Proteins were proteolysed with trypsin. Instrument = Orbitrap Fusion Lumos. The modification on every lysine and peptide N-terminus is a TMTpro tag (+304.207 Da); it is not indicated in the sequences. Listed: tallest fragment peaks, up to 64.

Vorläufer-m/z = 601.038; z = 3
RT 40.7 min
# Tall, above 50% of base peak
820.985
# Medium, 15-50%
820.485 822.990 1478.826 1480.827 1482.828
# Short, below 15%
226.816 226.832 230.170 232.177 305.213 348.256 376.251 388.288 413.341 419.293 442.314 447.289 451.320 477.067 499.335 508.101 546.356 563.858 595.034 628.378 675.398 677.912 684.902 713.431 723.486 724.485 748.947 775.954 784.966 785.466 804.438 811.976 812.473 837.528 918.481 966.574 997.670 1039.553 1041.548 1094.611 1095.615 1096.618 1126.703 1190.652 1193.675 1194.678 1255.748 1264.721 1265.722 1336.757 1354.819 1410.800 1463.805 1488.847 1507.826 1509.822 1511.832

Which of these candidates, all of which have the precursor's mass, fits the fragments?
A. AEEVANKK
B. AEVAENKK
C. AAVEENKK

Result: C, AAVEENKK.

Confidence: near certain
Labelled peaks: 305.213 = tag ion, 348.256 = a_1, 376.251 = b_1, 419.293 = a_2, 442.314 = y_2++, 447.289 = b_2, 451.320 = y_1, 499.335 = y_3++, 546.356 = b_3, 563.858 = y_4++, 595.034 = precursor-H2O+++, 628.378 = y_5++, 675.398 = b_4, 677.912 = y_6++, 713.431 = y_7++, 804.438 = b_5, 918.481 = b_6, 997.670 = y_3, 1126.703 = y_4, 1255.748 = y_5, 1354.819 = y_6